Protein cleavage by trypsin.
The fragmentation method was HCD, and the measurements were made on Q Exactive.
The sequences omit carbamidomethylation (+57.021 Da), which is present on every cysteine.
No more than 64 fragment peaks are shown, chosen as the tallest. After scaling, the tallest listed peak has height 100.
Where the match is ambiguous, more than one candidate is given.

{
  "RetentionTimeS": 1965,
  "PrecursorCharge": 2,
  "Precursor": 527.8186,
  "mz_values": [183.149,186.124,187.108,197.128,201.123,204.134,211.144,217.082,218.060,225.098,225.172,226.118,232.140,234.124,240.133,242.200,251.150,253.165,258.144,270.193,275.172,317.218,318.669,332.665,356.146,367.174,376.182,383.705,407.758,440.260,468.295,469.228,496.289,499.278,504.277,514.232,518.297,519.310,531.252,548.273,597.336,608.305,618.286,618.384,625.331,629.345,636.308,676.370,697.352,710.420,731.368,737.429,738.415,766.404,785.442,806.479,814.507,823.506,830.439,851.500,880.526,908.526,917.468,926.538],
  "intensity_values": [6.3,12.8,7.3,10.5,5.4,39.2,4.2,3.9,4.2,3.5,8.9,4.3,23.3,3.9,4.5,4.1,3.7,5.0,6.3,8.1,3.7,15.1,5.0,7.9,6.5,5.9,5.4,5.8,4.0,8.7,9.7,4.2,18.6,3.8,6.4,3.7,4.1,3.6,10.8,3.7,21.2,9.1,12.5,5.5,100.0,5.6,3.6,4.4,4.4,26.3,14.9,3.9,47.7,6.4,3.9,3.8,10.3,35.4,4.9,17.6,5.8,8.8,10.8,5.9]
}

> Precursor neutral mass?
Multiplying (m/z − 1.00728) by 2 gives a neutral mass of 1053.623 Da.

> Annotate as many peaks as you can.
y2 +GK 204.134, y3 +L 317.218, y7 785.442, b2 +RI 270.193, b4 +PE 496.289, b5 +E 625.331, b6 +I 738.415, b7 +L 851.500, b8 +G 908.526, y2-H2O 186.124, y2-NH3 187.108, b2-NH3 253.165, b4-NH3 2+ 240.133, b5-NH3 608.305, a2 242.200, a4 468.295, a5 597.336, a6 710.420, a7 823.506, a8 880.526, int(IP-CO) 183.149, int(IP) 211.144, int(PEE) 356.146, int(IPEE) 469.228

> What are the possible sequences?
RIPEEILGK (0.99)

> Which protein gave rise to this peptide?
Dual specificity mitogen-activated protein kinase kinase 2 (MAP2K2, P36507), residues 164 to 172.

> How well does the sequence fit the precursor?
Against the calculated m/z of 527.8164, the error is +4.2 ppm.

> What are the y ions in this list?
y2, y3 and y7.

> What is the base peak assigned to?
The signal at m/z 625.331 is annotated b5: the first 5 residues (RIPEE), charge 1+.